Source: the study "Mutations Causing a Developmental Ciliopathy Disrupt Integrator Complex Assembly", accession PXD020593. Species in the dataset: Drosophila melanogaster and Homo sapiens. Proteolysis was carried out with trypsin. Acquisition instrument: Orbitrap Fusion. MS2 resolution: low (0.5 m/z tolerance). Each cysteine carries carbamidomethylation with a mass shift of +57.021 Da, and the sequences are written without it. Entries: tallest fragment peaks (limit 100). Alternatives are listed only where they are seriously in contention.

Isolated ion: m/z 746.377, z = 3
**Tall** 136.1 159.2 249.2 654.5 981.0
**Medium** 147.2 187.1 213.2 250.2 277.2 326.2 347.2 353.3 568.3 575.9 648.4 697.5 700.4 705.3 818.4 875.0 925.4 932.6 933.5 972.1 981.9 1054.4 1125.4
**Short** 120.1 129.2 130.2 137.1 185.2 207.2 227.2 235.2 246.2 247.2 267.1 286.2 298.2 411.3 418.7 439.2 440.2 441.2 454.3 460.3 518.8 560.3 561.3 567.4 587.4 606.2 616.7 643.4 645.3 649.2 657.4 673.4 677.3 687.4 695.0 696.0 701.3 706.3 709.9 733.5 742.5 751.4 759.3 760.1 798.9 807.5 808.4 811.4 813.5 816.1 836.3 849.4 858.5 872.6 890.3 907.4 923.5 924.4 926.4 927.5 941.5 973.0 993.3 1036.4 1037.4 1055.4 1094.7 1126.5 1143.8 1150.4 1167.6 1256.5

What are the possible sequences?
YLPDLLEHMAENYSTLTVK - very high

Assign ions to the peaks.
147.2: y1, 246.2: y2, 347.2: y3, 460.3: y4, 561.3: y5, 648.4: y6, 811.4: y7, 925.4: y8, 1054.4: y9, 1125.4: y10, 818.4: y14^2, 875.0: y15^2, 932.6: y16^2, 981.0: y17^2, 654.5: y17^3, 277.2: b2, 907.4: y8-18, 972.1: y17-18^2, 249.2: a2, 697.5: y12^2 or b6-18, 136.1: immonium Y, 926.4: y8 iso1, 1055.4: y9 iso1, 1126.5: y10 iso1

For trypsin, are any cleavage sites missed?
None.